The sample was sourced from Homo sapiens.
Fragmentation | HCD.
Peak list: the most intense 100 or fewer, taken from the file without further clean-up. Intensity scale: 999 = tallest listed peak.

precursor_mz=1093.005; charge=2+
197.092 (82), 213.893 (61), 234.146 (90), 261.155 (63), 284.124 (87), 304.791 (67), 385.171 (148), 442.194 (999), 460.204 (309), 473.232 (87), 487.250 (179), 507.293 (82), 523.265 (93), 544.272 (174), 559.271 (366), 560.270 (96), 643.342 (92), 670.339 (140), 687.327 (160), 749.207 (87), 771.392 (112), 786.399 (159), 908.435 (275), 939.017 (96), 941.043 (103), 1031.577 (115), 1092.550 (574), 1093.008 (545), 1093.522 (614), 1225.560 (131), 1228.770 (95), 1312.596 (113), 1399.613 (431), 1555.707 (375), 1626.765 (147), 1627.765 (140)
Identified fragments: y_2 +SK (234.15) | y_5 +STT (523.27) | y_6 +F (670.34) | y_7 +T (771.39) | y_8 +H (908.44) | y_11 +AMD (1225.56) | y_12 +S (1312.60) | y_13 +S (1399.61) | y_15 +GV (1555.71) | y_16 +A (1626.77) | b_5 (460.20) | b_6 +V (559.27) | b_8 +AG (687.33) | b_9 +V (786.40) | b_2-H2O (197.09) | b_3-H2O (284.12) | b_4-H2O (385.17) | b_5-H2O (442.19) | precursor++ (1093.01) | b_6 iso1 (560.27) | y_16 iso1 (1627.77)
Proposed sequence: (+42.01)-TASTGVAGVSSAMDHTFSTTSK - confident
Molecular formula: C90H145N25O36S | Calculated monoisotopic mass: 2184.0005 Da | Share of listed intensity explained: 67% | Backbone bonds with an ion: 12 of 21 | Stretches of unproven order: T1-G5, A12-D14, S18-T20, S21-K22